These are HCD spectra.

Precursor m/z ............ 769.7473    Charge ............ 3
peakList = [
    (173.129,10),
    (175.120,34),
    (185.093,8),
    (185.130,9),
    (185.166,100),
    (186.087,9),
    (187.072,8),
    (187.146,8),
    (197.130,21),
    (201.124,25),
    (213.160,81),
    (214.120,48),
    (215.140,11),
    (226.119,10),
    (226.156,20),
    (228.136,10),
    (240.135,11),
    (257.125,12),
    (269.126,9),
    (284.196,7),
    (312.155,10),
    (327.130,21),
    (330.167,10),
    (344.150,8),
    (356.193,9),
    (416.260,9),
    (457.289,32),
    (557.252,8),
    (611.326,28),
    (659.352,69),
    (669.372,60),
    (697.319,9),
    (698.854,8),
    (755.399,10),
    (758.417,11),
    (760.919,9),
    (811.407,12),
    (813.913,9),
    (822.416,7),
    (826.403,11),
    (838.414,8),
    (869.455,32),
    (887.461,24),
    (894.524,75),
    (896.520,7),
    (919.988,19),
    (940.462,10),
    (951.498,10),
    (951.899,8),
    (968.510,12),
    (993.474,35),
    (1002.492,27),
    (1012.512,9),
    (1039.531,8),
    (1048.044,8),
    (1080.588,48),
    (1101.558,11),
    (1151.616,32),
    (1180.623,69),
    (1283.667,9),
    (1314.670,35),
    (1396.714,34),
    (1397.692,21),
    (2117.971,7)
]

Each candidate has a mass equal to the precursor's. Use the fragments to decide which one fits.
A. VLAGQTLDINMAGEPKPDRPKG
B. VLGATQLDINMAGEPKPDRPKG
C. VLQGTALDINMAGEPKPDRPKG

Answer: A (VLAGQTLDINMAGEPKPDRPKG). Match counts for b and y ions: 14 for A, 11 for B and 11 for C.

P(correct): 99%
Peak assignments: int LA at 185.130, a(2) at 185.166, int GQ at 186.087, int GE at 187.072, int TL-CO at 187.146, int TL-H2O at 197.130, b(2) at 213.160, int TL at 215.140, int PK at 226.156, int IN at 228.136, int AGQ at 257.125, b(3) at 284.196, int TLD-H2O at 312.155, int TLD at 330.167, y(4) at 457.289, y(6) at 669.372, y(13)++ at 698.854, y(14)++ at 755.399, b(16)-NH3++ at 811.407, y(16)++ at 869.455, y(8) at 894.524, y(17)++ at 919.988, y(19)++ at 1012.512, y(20)-NH3++ at 1039.531, y(20)++ at 1048.044, y(10) at 1080.588, y(11) at 1151.616, y(13) at 1396.714